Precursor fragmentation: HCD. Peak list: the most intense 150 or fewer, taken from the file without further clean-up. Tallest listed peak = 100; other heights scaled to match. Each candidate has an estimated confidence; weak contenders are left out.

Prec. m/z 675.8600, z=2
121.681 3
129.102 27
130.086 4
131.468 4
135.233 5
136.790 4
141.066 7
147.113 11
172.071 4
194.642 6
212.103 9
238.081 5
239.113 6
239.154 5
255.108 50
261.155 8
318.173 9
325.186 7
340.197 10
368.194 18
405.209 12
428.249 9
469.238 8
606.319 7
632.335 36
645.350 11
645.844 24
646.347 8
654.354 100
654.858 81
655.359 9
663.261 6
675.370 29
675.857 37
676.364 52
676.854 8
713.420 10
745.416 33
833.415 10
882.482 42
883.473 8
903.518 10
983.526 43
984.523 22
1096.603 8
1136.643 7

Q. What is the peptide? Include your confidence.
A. (+43.01)-PNLTHLNLSGNK (99%)

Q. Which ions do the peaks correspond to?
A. 147.113: y1+ | 261.155: y2+ | 318.173: y3+ | 405.209: y4+ | 632.335: y6+ | 745.416: y7+ | 882.482: y8+ | 983.526: y9+ | 1096.603: y10+ | 141.066: b1+ | 255.108: b2+ | 368.194: b3+ | 469.238: b4+ | 833.415: b7+ | 129.102: y1-H2O+ | 130.086: y1-NH3+ | 238.081: b2-NH3+ | 340.197: a3+ | 675.857: prec++ | 172.071: internal GN | 239.113: internal TH | 428.249: internal LNLS | 676.364: prec++ iso1 | 984.523: y9+ iso1

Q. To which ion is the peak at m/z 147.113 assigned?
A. Ion y1+ is the peak at m/z 147.113: the last residue (K), charge 1+.

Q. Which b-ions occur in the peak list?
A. b1, b2, b3, b4 and b7.